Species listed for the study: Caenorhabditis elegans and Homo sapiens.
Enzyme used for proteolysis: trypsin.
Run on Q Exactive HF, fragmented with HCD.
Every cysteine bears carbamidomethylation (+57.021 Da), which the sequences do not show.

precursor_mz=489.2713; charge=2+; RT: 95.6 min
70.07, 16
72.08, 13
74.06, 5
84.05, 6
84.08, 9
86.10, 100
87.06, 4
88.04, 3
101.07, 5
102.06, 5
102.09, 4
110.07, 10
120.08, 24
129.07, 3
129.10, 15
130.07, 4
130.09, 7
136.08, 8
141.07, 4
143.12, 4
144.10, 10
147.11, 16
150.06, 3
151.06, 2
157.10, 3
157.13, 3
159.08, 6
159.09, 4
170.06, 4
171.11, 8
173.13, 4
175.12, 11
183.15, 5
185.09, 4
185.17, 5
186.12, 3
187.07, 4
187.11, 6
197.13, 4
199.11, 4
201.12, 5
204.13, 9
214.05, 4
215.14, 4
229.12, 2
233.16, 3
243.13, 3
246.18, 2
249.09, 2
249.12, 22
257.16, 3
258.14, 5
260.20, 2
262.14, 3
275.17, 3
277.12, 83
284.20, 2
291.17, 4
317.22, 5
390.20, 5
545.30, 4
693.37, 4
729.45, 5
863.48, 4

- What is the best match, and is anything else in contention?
  * TM(ox)AVLEGLK, probability 0.99

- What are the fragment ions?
  72.08 Imm-V | 74.06 a1 | 84.05 Imm-E-H2O | 84.08 Imm-K-NH3 | 86.10 Imm-L/I | 102.06 Imm-E | 129.10 y1-H2O | 130.09 y1-NH3 | 147.11 y1 | 185.09 b2-CH4SO | 249.09 b2 | 260.20 y2 | 284.20 internal AVL | 317.22 y3 | 729.45 y7

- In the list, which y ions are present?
  y1, y2, y3 and y7.

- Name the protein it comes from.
  Probable glutamine--tRNA ligase (qars-1, O62431, Caenorhabditis elegans), residues 574 to 582.

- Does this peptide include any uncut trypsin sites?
  None were missed.